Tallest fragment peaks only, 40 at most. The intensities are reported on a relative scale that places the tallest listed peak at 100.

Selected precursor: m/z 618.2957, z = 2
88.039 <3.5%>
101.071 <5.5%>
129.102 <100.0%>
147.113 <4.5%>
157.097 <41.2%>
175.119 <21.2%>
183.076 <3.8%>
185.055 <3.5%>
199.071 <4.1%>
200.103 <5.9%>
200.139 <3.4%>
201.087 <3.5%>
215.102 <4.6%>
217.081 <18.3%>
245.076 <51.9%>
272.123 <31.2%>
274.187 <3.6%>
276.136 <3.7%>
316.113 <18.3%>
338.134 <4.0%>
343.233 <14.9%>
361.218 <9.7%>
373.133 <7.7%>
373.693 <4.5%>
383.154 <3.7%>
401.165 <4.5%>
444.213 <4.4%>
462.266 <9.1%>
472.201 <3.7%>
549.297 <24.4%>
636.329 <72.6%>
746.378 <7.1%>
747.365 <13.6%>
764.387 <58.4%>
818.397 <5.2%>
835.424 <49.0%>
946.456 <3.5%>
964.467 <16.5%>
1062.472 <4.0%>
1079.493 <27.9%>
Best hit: GVDEAQSSTSVR
Match confidence: 0.99
Modifications: none | Elemental formula: C48H82N16O22 | Calculated monoisotopic mass: 1234.5790 Da | Precursor mass error: -1.7 ppm | Source protein: Oxygen-dependent coproporphyrinogen-III oxidase, chloroplastic (CPX, P35055) | Neutral mass: 1234.577 Da | Order not fixed by the main ion series: G1-V2
Matched peaks: imm. D = 88.039 | imm. Q = 101.071 | a2 = 129.102 | b2 = 157.097 | y1 = 175.119 | int(EA-H2O) = 183.076 | int(AQ) = 200.103 | int(EA) = 201.087 | int(VD) = 215.102 | int(DE-CO) = 217.081 | int(DE) = 245.076 | b3 = 272.123 | y2 = 274.187 | int(DEA) = 316.113 | y3 = 361.218 | y7-H2O^2 = 373.693 | b4-H2O = 383.154 | b4 = 401.165 | y4 = 462.266 | b5 = 472.201 | y5 = 549.297 | y6 = 636.329 | y7-H2O = 746.378 | y7-NH3 = 747.365 | y7 = 764.387 | y8-NH3 = 818.397 | y8 = 835.424 | y9-H2O = 946.456 | y9 = 964.467 | y10-NH3 = 1062.472 | y10 = 1079.493

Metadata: organism=Glycine max. The sample was digested using trypsin. The instrument in this experiment was Q Exactive HF.